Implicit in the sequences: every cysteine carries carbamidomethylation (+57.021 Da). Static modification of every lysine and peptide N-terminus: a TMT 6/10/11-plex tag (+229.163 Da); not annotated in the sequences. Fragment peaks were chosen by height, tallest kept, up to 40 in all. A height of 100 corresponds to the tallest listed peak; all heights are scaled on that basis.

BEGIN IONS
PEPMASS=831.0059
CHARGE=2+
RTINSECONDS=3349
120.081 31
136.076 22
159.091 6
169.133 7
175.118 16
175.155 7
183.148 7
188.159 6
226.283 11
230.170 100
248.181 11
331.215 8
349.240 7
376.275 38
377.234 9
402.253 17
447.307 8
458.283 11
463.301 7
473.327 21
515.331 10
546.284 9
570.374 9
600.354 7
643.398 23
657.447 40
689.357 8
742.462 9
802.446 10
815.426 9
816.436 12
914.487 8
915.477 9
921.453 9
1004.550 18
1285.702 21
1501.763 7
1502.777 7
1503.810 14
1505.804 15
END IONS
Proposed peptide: TALQVFDPLAK
ID confidence: 99%
Modifications: only the fixed ones
Error: +0.4 ppm
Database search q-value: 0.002
Protein match: Synaptojanin-2 (SYNJ2, O15056)
Protein positions: 1485-1495
Organism: Homo sapiens
Neutral mass: 1659.997 Da
Residues the ladder does not order: F6-D7, P8-L9
Assigned peaks:
| m/z | ion |
|---|---|
| 120.081 | imm. F |
| 230.170 | intact tag |
| 331.215 | b1 |
| 376.275 | y1 |
| 402.253 | b2 |
| 447.307 | y2 |
| 515.331 | b3 |
| 643.398 | b4 |
| 657.447 | y4 |
| 742.462 | b5 |
| 1004.550 | b7 |

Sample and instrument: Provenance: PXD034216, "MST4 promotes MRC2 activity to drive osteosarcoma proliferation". The sample originates from Homo sapiens. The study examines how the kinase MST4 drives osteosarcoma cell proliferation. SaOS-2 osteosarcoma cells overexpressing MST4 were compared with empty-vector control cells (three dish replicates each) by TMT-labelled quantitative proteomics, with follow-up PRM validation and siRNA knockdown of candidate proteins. Proteolysis: trypsin. Acquisition details: instrument Orbitrap Fusion, fragmentation HCD.